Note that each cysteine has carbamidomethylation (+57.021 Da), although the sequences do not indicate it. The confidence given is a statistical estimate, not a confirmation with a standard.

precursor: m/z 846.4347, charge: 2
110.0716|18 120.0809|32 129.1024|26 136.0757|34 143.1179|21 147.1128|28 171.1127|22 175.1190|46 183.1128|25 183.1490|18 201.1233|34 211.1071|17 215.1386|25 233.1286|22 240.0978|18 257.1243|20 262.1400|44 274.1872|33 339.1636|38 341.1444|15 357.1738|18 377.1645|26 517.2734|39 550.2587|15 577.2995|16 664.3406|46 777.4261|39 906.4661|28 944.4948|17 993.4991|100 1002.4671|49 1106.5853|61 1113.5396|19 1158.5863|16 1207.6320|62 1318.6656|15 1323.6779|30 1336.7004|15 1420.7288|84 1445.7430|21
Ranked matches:
1) EVQQTLSELFGGEVR [firm, 99%]
Modifications: none; Explained intensity: 54%; Bond coverage: 10 of 14; Order not shown by the fragments: E1-Q3, G11-E13
Interpreted peaks: y1+ = 175.1190, y2+ = 274.1872, y5+ = 517.2734, y6+ = 664.3406, y7+ = 777.4261, y8+ = 906.4661, y9+ = 993.4991, y10+ = 1106.5853, y11+ = 1207.6320, b3+ = 357.1738, y12-NH3+ = 1318.6656, y13-H2O+ = 1445.7430, b2-H2O+ = 211.1071, b3-H2O+ = 339.1636, a2+ = 201.1233, int. TL = 215.1386, int. QQ = 257.1243, immonium F = 120.0809

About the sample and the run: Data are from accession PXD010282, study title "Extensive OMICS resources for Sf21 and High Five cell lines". The study's record names Spodoptera frugiperda and Trichoplusia ni. Conditions of this sample: strain: Sf21; material: cells; extract: tryptic peptides, high pH reversed-phase prefractionated; method: MaxQuant Andromeda peak list, HCD FTMS. The protease here was trypsin. Fragments with a clear isotope pattern were recalculated as singly charged ions.